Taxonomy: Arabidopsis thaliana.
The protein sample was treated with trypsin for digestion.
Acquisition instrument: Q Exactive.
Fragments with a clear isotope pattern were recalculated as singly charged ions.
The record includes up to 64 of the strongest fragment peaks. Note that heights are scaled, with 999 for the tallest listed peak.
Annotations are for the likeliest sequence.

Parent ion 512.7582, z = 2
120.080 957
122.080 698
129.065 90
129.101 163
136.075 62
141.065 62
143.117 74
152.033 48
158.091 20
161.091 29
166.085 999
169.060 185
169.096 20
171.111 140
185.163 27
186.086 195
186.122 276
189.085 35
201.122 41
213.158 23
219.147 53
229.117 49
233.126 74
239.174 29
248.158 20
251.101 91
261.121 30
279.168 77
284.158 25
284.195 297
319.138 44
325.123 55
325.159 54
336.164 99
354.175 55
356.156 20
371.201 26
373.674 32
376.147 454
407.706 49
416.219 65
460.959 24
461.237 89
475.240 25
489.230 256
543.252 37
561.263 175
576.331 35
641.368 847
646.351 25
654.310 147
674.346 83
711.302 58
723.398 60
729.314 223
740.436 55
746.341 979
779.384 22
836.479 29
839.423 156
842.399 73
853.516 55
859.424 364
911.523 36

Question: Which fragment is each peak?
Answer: 166.09 is y1, 279.17 is y2, 654.31 is y5, 839.42 is y7, 186.09 is b2, 371.20 is b4, 746.34 is b7, 373.67 is b7++, 859.42 is b8, 475.24 is y8-H2O++, 169.06 is b2-NH3, 354.18 is b4-NH3, 729.31 is b7-NH3, 842.40 is b8-NH3, 158.09 is a2, 186.12 is GK internal, 201.12 is DI-CO internal, 229.12 is DI internal, 233.13 is PY-CO internal, 261.12 is PY internal, 376.15 is PYD internal, 489.23 is PYDI internal, 120.08 is imm(F), 136.08 is imm(Y)

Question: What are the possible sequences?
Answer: GQGKPYDIF (95%)

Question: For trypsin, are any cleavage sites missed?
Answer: No missed sites.